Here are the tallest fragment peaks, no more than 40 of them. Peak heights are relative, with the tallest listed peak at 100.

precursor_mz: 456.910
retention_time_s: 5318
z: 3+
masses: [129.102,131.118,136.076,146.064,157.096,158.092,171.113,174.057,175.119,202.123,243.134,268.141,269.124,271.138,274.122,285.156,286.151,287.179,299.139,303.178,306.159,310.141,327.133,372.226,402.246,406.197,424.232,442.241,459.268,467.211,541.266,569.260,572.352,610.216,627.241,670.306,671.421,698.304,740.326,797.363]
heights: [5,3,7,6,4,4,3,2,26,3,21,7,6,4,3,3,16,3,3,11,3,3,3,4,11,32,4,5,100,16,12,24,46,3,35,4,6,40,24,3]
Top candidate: (me2)-VDYYEVLGVQR - 0.90
Modified residues: dimethylation on the N-terminus | Calculated monoisotopic mass: 1367.7085 Da | Explained intensity: 74% | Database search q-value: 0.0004 | Observed mass: 1367.708 Da
Peaks accounted for:
  129.10 int GV-CO
  136.08 imm(Y)
  157.10 int GV
  158.09 y1-NH3
  171.11 int LG
  175.12 y1
  243.13 b2
  285.16 int GVQ
  286.15 y2-NH3
  299.14 int YY-CO
  303.18 y2
  327.13 int YY
  402.25 y3
  406.20 b3
  442.24 y4-NH3
  459.27 y4
  541.27 a4
  569.26 b4
  572.35 y5
  670.31 a5
  671.42 y6
  698.30 b5

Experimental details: The specimen is from Mus musculus. The study asks which neuronal proteins are proteolytically processed during glutamate-induced excitotoxicity, using N-terminomics (TAILS) on cultured mouse cortical neurons. Untreated neurons and neurons treated with 100 µM glutamate, with or without 20 µM calpeptin, for 30 or 240 min were differentially dimethyl-labelled and combined 1:1, in three biological replicates. These runs appear to be fractions of a calpeptin plus glutamate, 240 min, replicate 3 mix. Sample conditions: strain: C57BL/6; material: primary cortical neurons (embryonic, 7 days in vitro); medium: neurobasal medium with B27; extract: N-terminal peptide enrichment (TAILS); fraction: fraction 1. Digestion: trypsin. Note that the data were acquired on LTQ Orbitrap with HCD fragmentation.